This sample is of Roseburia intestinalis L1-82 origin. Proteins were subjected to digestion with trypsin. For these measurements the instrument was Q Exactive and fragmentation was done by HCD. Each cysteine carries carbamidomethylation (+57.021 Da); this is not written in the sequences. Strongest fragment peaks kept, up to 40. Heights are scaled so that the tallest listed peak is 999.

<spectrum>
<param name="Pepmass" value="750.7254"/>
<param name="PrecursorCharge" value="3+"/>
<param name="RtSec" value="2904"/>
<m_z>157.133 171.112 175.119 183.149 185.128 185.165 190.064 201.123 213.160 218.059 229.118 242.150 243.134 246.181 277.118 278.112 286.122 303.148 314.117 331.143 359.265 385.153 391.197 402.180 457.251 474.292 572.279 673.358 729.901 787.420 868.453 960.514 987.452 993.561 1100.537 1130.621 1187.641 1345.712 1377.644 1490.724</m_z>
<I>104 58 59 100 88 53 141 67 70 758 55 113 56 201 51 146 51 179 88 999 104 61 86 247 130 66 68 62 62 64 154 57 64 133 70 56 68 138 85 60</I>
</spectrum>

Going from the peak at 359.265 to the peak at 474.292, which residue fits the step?
The distance between the peaks is 115.027, which fits the residue mass of aspartate (D), 115.027.

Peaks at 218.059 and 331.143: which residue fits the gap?
Gap of 113.084 observed, consistent with residue mass 113.084 for leucine or isoleucine (L/I).

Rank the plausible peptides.
CGLAIYNLGTGHGYSVLDIVK (almost certain, 99%)

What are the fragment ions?
int. LA-CO = 157.133 | int. GL = 171.112 | int. LA = 185.128 | int. VL-CO = 185.165 | a(2) = 190.064 | int. LD-CO = 201.123 | int. VL = 213.160 | b(2) = 218.059 | int. LD = 229.118 | int. GLA = 242.150 | y(2) = 246.181 | int. YN = 278.112 | a(3) = 303.148 | b(3) = 331.143 | y(3) = 359.265 | int. IYN = 391.197 | b(4) = 402.180 | y(4) = 474.292 | y(13)^2 = 673.358 | y(14)^2 = 729.901 | y(16)^2 = 868.453 | y(18)^2 = 960.514 | y(9) = 993.561 | y(10) = 1130.621 | y(11) = 1187.641 | y(13) = 1345.712

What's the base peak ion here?
m/z 331.143 is labelled b(3), which refers to the first 3 residues (CGL), charge 1+.

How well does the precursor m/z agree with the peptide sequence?
Compared with the calculated m/z (750.7244), the error amounts to +1.3 ppm.

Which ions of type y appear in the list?
y2, y3, y4, y9, y10, y11, y13, y14, y16 and y18.